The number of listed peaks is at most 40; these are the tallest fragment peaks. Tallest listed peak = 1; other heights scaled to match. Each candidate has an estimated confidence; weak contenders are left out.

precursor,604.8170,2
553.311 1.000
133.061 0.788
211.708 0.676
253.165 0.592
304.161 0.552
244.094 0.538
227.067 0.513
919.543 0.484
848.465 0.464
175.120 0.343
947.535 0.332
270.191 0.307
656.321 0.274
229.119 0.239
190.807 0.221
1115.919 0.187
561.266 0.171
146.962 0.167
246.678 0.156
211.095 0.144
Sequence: LRPGEPPTVEN
Confidence: confident
Modified residues: none; Molecular formula: C52H85N15O18; Matched intensity: 62%; Bond coverage: 5 of 10; Organism: Bacillus subtilis; Termini: one end was not made by the enzyme
Peak assignments: y1 (133.06), int. VE (229.12), y2-H2O (244.09), b2-NH3 (253.17), b2 (270.19), b5 (553.31), y6 (656.32), b8 (848.47), a9 (919.54), b9 (947.54)

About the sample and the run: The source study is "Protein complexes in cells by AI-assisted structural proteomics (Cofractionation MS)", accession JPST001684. The sample was sourced from Bacillus subtilis subsp. subtilis str. 168. Sample conditions: strain: 168. Digested with trypsin. MS used: Q Exactive.